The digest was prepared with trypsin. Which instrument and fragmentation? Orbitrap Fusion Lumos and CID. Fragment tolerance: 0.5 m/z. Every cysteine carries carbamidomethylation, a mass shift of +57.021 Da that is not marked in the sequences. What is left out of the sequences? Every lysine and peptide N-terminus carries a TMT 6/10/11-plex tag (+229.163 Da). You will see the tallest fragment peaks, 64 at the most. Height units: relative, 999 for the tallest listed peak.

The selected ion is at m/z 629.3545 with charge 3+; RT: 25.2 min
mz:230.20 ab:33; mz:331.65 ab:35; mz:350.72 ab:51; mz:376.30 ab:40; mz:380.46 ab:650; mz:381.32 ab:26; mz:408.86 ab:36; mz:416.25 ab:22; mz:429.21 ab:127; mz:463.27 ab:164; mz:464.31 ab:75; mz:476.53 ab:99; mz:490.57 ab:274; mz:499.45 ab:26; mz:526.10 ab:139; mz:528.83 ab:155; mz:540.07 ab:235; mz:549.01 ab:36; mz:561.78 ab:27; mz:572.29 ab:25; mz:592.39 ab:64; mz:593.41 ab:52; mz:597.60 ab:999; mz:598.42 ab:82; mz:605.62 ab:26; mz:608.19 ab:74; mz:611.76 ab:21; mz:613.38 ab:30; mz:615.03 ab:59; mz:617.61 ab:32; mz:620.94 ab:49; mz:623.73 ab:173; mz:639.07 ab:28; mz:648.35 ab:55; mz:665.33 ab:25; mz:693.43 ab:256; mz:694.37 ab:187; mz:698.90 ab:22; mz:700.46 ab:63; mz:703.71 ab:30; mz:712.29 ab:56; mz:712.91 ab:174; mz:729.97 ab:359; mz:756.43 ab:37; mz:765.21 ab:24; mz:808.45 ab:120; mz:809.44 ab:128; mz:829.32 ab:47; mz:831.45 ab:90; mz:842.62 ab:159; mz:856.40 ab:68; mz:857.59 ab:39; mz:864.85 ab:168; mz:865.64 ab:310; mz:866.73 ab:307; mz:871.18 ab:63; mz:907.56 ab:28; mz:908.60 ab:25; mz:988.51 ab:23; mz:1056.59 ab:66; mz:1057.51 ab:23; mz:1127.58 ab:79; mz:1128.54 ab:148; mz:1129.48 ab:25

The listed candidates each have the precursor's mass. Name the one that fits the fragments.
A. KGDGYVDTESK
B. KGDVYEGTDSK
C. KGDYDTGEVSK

A. Ion types: b and y; matched: 14 for A, 6 for B and 6 for C.

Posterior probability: 99%
Fragment matches:
y1 376.30
b3++ 380.46
y2 463.27
b5++ 490.57
b6++ 540.07
y3 592.39
b7++ 597.60
p-H2O+++ 623.73
y4 693.43
y5 808.45
y6 907.56
y8 1127.58